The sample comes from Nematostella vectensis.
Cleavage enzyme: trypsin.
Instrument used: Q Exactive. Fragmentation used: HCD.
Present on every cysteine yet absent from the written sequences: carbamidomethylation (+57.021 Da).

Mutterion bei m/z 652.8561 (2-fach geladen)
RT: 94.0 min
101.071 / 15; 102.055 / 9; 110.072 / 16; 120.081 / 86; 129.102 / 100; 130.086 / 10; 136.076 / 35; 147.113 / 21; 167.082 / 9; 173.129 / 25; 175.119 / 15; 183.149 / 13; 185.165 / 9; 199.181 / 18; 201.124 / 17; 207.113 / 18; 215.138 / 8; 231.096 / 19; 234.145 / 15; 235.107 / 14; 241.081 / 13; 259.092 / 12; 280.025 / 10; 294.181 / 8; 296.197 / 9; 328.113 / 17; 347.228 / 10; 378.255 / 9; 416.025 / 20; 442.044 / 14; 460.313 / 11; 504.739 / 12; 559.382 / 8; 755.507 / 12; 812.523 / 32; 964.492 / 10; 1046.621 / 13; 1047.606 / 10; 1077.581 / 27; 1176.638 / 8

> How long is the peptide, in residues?
12 residues long.

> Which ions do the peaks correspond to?
102.055 → a(1)
120.081 → Imm-F
129.102 → y(1)-H2O
130.086 → y(1)-NH3
147.113 → y(1)
173.129 → internal IS-CO
201.124 → internal IS
207.113 → internal SF-CO
231.096 → a(2)
234.145 → y(2)
235.107 → internal SF
241.081 → b(2)-H2O
259.092 → b(2)
296.197 → internal PVV
328.113 → b(3)-H2O
347.228 → y(3)
378.255 → y(7)^2+
460.313 → y(4)
559.382 → y(5)
755.507 → y(7)
812.523 → y(8)
1046.621 → y(10)

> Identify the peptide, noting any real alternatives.
EESFGPVVIISK (confident, 99%)